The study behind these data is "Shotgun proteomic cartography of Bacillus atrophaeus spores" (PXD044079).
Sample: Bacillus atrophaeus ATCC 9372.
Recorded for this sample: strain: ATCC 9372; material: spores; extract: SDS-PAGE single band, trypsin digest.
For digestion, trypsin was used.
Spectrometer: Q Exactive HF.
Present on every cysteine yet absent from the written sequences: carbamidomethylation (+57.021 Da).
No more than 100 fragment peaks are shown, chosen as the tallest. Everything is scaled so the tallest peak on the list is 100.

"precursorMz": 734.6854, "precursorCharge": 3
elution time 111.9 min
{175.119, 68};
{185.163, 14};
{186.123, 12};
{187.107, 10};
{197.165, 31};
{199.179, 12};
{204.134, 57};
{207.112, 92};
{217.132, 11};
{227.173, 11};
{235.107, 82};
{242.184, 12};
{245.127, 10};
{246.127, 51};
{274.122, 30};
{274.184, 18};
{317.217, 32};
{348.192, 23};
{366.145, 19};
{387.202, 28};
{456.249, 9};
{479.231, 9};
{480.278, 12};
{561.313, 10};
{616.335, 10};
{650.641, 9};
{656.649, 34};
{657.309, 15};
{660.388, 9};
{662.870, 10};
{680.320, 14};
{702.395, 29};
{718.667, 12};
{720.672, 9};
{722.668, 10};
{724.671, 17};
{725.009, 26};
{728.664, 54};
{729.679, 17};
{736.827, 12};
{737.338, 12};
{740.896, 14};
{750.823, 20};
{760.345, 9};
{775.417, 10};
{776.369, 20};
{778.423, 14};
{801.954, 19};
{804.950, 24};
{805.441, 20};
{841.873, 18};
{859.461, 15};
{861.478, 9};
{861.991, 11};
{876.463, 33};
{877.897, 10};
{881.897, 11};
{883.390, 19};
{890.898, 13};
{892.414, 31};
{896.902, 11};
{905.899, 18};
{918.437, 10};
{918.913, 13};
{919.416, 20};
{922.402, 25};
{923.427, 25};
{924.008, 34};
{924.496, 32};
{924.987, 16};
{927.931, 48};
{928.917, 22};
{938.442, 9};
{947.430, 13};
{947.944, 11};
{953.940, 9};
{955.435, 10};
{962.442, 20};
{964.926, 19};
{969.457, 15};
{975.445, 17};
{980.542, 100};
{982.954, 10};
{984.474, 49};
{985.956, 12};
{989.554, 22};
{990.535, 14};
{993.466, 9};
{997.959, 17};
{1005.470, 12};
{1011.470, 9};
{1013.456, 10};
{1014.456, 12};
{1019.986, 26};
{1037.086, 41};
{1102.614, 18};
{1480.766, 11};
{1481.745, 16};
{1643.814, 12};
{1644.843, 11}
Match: YALATYYLLSSSEASANLAR with a calcium ion in place of two protons (+37.947 Da); the site is not settled
Chance of being right: 30%
Assigned peaks:
m/z 175.119: y1
m/z 207.112: a2
m/z 235.107: b2
m/z 348.192: b3
m/z 456.249: y4-NH3
m/z 656.649: y18+++
m/z 702.395: y7
m/z 760.345: y14++
m/z 841.873: y15++
m/z 892.414: y16++
m/z 918.913: y17-H2O++
m/z 919.416: y17-NH3++
m/z 927.931: y17++
m/z 984.474: y18++
m/z 1011.470: y19-NH3++
m/z 1019.986: y19++